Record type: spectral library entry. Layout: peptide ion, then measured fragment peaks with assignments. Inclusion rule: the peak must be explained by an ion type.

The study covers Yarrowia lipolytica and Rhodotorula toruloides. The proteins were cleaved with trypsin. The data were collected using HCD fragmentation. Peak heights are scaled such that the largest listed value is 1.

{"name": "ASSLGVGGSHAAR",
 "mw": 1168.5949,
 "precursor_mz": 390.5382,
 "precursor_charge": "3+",
 "mass_to_charge": [811.415,754.394,655.326,638.301,637.315,598.303,541.281,506.267,497.270,462.756,454.249,406.210,377.700,345.176,328.166,317.191,299.656,271.144,258.142,246.155,240.134,228.096,227.627,201.122,175.118,173.127,159.075,157.095,141.065,131.080,129.101,110.070],
 "rel": [0.427,0.127,1.000,0.075,0.039,0.128,0.078,0.033,0.039,0.062,0.109,0.473,0.226,0.037,0.475,0.168,0.057,0.072,0.115,0.041,0.074,0.132,0.066,0.092,0.052,0.348,0.133,0.044,0.023,0.120,0.339,0.041],
 "annotation": ["y9","y8","y7","y7-NH3","y7-H2O","y6","y5","y11(2+)","b6-H2O","y10(2+)","y4","y9(2+)","y8(2+)","int SSLG","y7(2+)","y3","y6(2+)","y5(2+)","int SLG","y2","int SLG-H2O","b3-H2O","y4(2+)","int SL","y1","int SL-CO","b2","int GV","b2-H2O","a2","int GV-CO","imm. H"]}
Assignment confidence: almost certain, 99%

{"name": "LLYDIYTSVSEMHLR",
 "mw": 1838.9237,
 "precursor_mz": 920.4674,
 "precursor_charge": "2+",
 "mass_to_charge": [1613.746,1450.694,1335.672,1222.578,1059.519,958.475,911.465,871.441,807.378,772.374,725.860,668.332,618.346,611.797,590.352,556.305,505.265,425.259,392.180,288.200,227.174,199.179,136.075],
 "rel": [0.164,0.176,0.169,1.000,0.637,0.346,0.093,0.145,0.107,0.304,0.069,0.083,0.107,0.061,0.133,0.076,0.356,0.066,0.139,0.061,0.248,0.175,0.104],
 "annotation": ["y13","y12","y11","y10","y9","y8","precursor-H2O(2+)","y7","y13(2+)","y6","y12(2+)","y11(2+)","b5","y10(2+)","a5","y4","b4","y3","int LYD","y2","b2","a2","imm. Y"]}
Assignment confidence: almost certain, 99%